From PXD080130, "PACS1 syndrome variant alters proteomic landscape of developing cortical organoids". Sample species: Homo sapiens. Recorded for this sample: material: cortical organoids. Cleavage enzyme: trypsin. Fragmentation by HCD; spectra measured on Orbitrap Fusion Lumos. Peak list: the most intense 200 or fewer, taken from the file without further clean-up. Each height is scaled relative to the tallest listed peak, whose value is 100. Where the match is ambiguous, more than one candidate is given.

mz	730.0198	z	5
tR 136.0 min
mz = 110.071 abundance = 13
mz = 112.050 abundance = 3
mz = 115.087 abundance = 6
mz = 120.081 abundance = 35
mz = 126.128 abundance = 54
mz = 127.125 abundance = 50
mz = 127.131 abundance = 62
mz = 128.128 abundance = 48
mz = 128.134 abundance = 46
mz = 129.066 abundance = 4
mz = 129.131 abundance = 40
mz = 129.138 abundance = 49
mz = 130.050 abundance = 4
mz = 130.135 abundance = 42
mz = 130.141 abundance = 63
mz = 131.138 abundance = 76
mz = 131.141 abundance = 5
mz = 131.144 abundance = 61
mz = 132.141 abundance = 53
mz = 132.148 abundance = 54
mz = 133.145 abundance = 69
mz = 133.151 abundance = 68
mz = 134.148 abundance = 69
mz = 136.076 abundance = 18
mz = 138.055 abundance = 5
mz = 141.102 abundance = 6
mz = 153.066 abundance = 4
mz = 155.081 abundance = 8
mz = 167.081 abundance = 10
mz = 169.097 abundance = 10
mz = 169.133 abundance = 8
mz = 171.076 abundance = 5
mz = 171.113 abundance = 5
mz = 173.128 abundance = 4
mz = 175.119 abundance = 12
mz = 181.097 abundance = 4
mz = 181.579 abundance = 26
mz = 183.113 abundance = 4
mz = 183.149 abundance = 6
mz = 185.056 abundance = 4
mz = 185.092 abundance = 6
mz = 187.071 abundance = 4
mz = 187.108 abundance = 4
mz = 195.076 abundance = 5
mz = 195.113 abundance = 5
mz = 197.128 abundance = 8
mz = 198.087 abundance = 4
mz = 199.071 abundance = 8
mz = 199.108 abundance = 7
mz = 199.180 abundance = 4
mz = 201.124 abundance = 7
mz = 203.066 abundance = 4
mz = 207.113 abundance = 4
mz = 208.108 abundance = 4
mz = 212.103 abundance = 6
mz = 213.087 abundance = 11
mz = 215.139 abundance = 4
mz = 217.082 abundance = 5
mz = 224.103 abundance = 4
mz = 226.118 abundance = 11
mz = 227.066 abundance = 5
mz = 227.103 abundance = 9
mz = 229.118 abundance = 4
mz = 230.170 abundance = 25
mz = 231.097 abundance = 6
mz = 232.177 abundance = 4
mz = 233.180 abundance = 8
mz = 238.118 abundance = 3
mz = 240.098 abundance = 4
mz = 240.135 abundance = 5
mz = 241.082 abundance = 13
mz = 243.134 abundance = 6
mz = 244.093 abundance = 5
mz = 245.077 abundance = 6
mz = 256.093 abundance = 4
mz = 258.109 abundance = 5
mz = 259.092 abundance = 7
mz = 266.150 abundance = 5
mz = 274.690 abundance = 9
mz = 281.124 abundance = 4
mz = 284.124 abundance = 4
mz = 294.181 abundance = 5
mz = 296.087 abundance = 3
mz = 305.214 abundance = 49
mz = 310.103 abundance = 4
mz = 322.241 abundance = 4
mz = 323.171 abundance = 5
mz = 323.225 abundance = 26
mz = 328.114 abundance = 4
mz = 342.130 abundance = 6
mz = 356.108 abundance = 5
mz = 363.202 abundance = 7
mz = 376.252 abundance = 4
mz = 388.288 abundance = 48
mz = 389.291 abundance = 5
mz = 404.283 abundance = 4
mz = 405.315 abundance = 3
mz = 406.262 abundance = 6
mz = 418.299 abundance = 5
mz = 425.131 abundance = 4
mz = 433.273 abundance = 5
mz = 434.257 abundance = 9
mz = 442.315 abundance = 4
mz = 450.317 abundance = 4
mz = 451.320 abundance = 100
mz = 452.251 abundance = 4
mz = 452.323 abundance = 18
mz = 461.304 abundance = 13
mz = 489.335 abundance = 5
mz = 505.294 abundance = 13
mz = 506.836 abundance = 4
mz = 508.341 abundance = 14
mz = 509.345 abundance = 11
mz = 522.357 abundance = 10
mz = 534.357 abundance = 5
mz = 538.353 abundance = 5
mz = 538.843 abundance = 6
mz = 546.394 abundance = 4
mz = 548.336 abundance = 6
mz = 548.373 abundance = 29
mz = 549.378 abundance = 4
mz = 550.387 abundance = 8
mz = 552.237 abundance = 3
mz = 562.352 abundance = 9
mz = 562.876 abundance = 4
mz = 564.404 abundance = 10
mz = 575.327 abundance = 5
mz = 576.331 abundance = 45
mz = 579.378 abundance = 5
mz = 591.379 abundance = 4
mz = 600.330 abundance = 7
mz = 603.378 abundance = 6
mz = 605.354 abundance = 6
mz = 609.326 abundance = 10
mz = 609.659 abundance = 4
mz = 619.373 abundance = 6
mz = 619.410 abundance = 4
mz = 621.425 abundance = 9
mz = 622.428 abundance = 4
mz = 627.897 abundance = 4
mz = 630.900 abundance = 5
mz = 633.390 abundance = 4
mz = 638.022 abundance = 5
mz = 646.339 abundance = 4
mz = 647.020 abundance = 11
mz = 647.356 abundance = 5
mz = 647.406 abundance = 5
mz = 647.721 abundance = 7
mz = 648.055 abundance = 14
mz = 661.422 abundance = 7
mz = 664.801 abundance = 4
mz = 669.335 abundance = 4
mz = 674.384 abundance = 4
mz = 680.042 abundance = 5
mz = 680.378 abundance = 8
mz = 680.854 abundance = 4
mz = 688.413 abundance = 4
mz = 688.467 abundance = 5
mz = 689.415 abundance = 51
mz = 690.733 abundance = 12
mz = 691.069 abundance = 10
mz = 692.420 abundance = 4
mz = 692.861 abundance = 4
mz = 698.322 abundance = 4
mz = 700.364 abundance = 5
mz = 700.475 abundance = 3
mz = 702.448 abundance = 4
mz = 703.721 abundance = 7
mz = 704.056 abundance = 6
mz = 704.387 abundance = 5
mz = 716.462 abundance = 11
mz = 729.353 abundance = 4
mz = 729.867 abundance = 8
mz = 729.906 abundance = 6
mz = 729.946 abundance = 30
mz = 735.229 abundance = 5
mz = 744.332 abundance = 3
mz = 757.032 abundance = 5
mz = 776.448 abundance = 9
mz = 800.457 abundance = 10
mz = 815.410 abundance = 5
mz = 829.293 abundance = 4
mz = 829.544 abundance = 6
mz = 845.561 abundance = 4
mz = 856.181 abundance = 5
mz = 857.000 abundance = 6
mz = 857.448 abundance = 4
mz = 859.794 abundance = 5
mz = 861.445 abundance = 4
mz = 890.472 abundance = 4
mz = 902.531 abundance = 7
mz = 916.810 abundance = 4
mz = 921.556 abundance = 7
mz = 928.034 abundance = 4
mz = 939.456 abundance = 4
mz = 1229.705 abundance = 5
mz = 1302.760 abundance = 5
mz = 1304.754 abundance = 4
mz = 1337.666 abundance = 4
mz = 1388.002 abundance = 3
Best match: [TMTpro]-EAALPPVS[Phospho]PLK[TMTpro]AALSEEELEK[TMTpro]K[TMTpro] (probable, 90%)
Elemental formula: C137[13C]28H278N29[15N]8O50P
Error: -4.4 ppm
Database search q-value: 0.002
From protein: Eukaryotic translation initiation factor 4 gamma 1 (EIF4G1, Q04637)
Order not shown by the fragments: P5-K11, S15-E16, E18-L19
Annotated peaks:
* 126.128 = reporter
* 127.125 = reporter
* 127.131 = reporter
* 128.128 = reporter
* 128.134 = reporter
* 129.131 = reporter
* 129.138 = reporter
* 130.135 = reporter
* 130.141 = reporter
* 131.138 = reporter
* 131.141 = reporter
* 131.144 = reporter
* 132.141 = reporter
* 132.148 = reporter
* 133.145 = reporter
* 133.151 = reporter
* 134.148 = reporter
* 294.181 = int(PPV)
* 305.214 = cleaved tag
* 406.262 = a1
* 434.257 = b1
* 442.315 = y2²⁺
* 451.320 = y1
* 452.323 = y1 isotope
* 505.294 = b2
* 506.836 = y3²⁺
* 548.336 = a3
* 576.331 = b3
* 627.897 = y5²⁺
* 661.422 = a4
* 688.467 = int(LK[TMTpro]AA)
* 689.415 = b4
* 692.420 = y6²⁺
* 800.457 = y8²⁺
* 857.000 = y9²⁺
* 928.034 = y11²⁺